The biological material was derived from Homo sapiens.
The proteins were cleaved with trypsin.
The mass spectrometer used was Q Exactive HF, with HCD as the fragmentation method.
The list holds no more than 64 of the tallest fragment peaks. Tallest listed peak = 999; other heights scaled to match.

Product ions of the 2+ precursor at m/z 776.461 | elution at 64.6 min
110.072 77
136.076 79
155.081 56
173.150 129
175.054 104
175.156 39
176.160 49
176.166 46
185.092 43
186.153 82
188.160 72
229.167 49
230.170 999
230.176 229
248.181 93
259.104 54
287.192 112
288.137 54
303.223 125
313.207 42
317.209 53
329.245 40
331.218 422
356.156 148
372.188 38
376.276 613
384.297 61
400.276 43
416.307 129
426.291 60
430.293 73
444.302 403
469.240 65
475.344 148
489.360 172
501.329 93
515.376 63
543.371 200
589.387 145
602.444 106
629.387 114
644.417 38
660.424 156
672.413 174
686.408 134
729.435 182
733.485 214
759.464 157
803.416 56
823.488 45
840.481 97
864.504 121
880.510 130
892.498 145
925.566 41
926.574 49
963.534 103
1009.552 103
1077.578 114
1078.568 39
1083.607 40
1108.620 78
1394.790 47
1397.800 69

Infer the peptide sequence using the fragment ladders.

The 2+ precursor ion, m/z 776.461, has neutral mass 1550.907 Da.

We read the y series from the C-terminus, starting from water plus a proton (19.018):
y1 376.276: +357.258 = K(+229.16)
y2 475.344: +99.068 = V
y3 589.387: +114.043 = N
y4 660.424: +71.037 = A
y5 823.488: +163.064 = Y
y6 880.510: +57.022 = G
y7 1009.552: +129.042 = E
y8 1108.620: +99.068 = V
What is left from the last y ion to MH+: 443.29 = a gap (could be L/I + T, after taking off the terminal +229.16, in either order)

The b series goes from the N-terminus, and its starting value is a proton (1.007):
b1 331.218: +330.211 = T with the terminal +229.16
b2 444.302: +113.084 = L/I
b3 543.371: +99.069 = V
b4 672.413: +129.042 = E
b5 729.435: +57.022 = G
b6 892.498: +163.063 = Y
b7 963.534: +71.036 = A
b8 1077.578: +114.044 = N
Last b ion to whole peptide (MH+, less water): 456.33 = a gap (could be K(+229.16) + V, in either order)

Sequence matched: [TMT6plex]-TIVEGYANVK[TMT6plex] (theoretical mass 1550.907 Da). The ladders do not distinguish L from I.

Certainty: 99%
Interpreted peaks: y1 = 376.276 | y2 = 475.344 | y3 = 589.387 | y4 = 660.424 | y5 = 823.488 | y6 = 880.510 | y7 = 1009.552 | y8 = 1108.620 | b1 = 331.218 | b2 = 444.302 | b3 = 543.371 | b4 = 672.413 | b5 = 729.435 | b6 = 892.498 | b7 = 963.534 | b8 = 1077.578 | b2-H2O = 426.291 | a1 = 303.223 | a2 = 416.307 | a3 = 515.376 | a4 = 644.417 | a6 = 864.504 | immonium Y = 136.076 | tag ion = 230.170